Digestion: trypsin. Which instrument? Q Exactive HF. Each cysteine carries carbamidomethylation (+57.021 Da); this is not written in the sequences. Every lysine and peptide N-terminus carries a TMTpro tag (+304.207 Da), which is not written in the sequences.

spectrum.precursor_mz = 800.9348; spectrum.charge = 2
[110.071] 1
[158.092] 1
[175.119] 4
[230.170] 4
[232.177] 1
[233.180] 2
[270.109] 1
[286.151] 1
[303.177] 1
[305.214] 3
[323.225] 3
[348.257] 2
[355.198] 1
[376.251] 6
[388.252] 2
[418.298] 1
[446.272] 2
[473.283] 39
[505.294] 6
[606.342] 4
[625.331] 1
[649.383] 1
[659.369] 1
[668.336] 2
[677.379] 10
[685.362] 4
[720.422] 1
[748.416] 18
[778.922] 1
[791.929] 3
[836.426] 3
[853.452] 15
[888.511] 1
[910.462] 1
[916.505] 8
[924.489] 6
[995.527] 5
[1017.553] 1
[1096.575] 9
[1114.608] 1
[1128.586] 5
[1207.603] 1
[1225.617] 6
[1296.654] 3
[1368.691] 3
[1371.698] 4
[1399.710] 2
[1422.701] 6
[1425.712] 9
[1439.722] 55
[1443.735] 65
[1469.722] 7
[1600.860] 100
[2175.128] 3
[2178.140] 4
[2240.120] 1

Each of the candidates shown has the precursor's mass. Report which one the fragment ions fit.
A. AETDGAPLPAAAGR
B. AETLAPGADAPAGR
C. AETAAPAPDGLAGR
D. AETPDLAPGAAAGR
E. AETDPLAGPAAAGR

Best fit: C

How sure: 99%
Assigned peaks:
  158.09 y1-NH3
  175.12 y1
  270.11 internal PDG
  286.15 y3-NH3
  303.18 y3
  305.21 cleaved tag
  348.26 a1
  376.25 b1
  473.28 y5
  505.29 b2
  606.34 b3
  649.38 a4
  659.37 b4-H2O
  668.34 y7-NH3
  677.38 b4
  685.36 y7
  720.42 a5
  748.42 b5
  791.93 p-H2O 2+
  836.43 y9-NH3
  853.45 y9
  888.51 a7
  916.51 b7
  924.49 y10
  995.53 y11
  1096.58 y12
  1128.59 b9
  1207.60 y13-H2O
  1225.62 y13
  1600.86 p